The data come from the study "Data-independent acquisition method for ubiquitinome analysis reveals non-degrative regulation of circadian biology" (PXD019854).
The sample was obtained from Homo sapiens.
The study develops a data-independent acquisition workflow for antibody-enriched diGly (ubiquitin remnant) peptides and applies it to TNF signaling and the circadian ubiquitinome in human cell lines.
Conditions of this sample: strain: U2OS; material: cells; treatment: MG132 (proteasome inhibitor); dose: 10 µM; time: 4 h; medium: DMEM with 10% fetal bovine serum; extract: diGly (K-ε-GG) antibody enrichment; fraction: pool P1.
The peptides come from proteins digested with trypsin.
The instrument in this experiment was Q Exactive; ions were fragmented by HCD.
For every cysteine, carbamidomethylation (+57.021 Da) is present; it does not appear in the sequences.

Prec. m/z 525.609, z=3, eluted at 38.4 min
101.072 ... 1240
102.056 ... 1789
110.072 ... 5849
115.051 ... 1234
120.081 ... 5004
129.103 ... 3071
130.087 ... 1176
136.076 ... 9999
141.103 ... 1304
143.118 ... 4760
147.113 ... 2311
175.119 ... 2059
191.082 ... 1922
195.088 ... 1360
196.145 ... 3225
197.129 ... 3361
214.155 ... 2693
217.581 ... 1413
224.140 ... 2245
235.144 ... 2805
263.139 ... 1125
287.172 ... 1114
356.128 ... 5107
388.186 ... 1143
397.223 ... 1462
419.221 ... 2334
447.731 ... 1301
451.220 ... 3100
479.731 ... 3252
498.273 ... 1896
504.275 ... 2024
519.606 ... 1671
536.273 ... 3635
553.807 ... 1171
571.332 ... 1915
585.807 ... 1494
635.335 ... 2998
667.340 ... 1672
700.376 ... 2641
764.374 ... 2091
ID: QLYVLGHEAM(ox)K(gg)R
Match confidence: 99%
PTMs: oxidation on M10 and a diglycine remnant of ubiquitin on K11
Elemental formula: C68H111N21O20S
Theoretical neutral mass: 1573.8035 Da
Bond coverage: 8 of 11
Source protein: Ubiquitin-like modifier-activating enzyme 1 (UBA1, P22314)
Taxon: Homo sapiens
Neutral mass: 1573.805 Da
Order taken from the database: Q1-L2, A9-K11
Matched peaks:
136.076 → immonium Y
110.072 → immonium H
536.273 → y(8)++
479.731 → y(7)++
451.220 → y(6)++
635.335 → y(4)
235.144 → internal YV-CO
214.155 → a(2)
700.376 → y(5)-CH4SO
419.221 → y(6)-CH4SO++
224.140 → b(2)-H2O
764.374 → y(5)
175.119 → y(1)
504.275 → y(8)-CH4SO++
571.332 → y(4)-CH4SO
102.056 → immonium E
667.340 → y(10)++
519.606 → p-H2O+++
585.807 → y(9)++
397.223 → b(7)-H2O++
195.088 → internal GH
447.731 → y(7)-CH4SO++
101.072 → a(1)
553.807 → y(9)-CH4SO++
388.186 → b(3)-NH3
263.139 → internal YV